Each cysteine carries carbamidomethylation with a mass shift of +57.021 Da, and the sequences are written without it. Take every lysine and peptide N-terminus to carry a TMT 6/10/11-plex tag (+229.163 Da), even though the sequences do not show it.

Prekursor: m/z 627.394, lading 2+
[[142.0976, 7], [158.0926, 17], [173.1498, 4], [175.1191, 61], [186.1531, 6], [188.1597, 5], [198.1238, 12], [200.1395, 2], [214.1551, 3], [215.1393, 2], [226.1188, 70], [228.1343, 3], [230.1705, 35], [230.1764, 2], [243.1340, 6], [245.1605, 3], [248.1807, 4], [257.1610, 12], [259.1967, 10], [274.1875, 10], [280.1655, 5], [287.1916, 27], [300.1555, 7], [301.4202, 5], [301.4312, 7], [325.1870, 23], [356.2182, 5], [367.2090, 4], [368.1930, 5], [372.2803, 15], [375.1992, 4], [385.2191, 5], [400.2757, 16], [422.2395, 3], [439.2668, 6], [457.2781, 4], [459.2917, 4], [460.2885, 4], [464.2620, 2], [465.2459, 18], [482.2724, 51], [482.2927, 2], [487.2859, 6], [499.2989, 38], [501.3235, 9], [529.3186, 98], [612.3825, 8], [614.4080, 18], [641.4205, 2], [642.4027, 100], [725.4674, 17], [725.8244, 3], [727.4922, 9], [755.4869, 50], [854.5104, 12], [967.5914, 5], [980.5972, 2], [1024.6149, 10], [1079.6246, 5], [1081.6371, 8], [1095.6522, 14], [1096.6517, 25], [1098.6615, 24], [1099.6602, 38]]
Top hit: GIELIPQVR [99%]
Mods: only the fixed ones
Chemical formula: C54[13C]4H101N14[15N]O15
Matched intensity: 75%
Backbone bonds with an ion: 7 of 8
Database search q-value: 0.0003
Protein: 1-phosphatidylinositol 4,5-bisphosphate phosphodiesterase (Plcb4, Q91UZ1)
Residues: 910-918
Protein's organism: Mus musculus
Neutral mass: 1252.773 Da
Labelled peaks:
- y1, 175.12
- y2, 274.19
- y4, 499.30
- y5, 612.38
- y6, 725.47
- y7, 854.51
- y8, 967.59
- b1, 287.19
- b2, 400.28
- b3, 529.32
- b4, 642.40
- b5, 755.49
- b7, 980.60
- y1-NH3, 158.09
- y2-NH3, 257.16
- y3-NH3, 385.22
- y4-NH3, 482.27
- a1, 259.20
- a2, 372.28
- a3, 501.32
- a4, 614.41
- a5, 727.49
- int PQ-CO, 198.12
- int QV-CO, 200.14
- int IE-CO, 215.14
- int PQ, 226.12
- int QV, 228.13
- int IE, 243.13
- int PQV, 325.19
- int IEL, 356.22
- intact tag, 230.17

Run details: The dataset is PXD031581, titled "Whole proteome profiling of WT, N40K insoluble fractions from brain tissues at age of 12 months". organism=Mus musculus. The sample: run type: fraction series; material: hippocampus; time: 12 months of age; extract: RIPA-insoluble fraction (8 M urea, 2% SDS); tmt mix: wild type and N40K transgenic; fraction: 15. Digestion protease: trypsin. Precursors were fragmented using HCD; instrument: Q Exactive HF.